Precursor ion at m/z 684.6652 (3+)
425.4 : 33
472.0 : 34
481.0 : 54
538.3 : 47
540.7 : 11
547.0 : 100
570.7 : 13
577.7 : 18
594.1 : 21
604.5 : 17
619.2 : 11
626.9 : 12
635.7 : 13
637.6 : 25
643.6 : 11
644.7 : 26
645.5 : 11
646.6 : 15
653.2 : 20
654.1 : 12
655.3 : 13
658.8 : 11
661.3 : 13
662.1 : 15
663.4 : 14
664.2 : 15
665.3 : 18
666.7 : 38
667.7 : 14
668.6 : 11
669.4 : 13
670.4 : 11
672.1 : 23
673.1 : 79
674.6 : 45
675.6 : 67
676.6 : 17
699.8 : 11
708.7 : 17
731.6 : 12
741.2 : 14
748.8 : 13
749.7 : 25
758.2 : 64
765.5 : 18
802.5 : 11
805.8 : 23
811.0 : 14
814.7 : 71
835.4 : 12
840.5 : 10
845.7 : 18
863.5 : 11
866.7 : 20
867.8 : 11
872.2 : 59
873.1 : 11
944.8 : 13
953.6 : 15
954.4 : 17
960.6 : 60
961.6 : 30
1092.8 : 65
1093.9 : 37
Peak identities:
* 425.4 = y3 +DYK
* 538.3 = y4 +I
* 637.6 = y5 +V
* 765.5 = y6 +Q
* 866.7 = y7 +T
* 1092.8 = y9 +PE
* 547.0 = y9++
* 604.5 = y10++ +D
* 811.0 = y15++
* 674.6 = b6
* 731.6 = b7 +G
* 845.7 = b8 +N
* 960.6 = b9 +D
* 481.0 = b9++
* 594.1 = b11++ +PE
* 644.7 = b12++ +T
* 708.7 = b13++ +Q
* 758.2 = b14++ +V
* 814.7 = b15++ +I
* 872.2 = b16++ +D
* 953.6 = b17++ +Y
* 472.0 = b9-H2O++
* 867.8 = y7 M+1
* 961.6 = b9 M+1
* 1093.9 = y9 M+1
First choice: RQFGGQGNDPETQVIDYK - confident, 99%
Mass error: +1.4 ppm
Backbone bonds with an ion: 12 of 17
Residues whose order the peaks leave open: R1-F3, G4-Q6, P10-E11

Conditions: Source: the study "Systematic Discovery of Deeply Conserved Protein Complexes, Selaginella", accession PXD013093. The sample analysed here came from Selaginella moellendorffii. The sample: run type: fraction series; material: green tissue; extract: native protein extract, size exclusion chromatography; fraction: SEC fraction 26. Proteolytic enzyme: trypsin. MS instrument: Orbitrap Fusion Lumos. Fragment masses are of low resolution, good to about 0.5 m/z.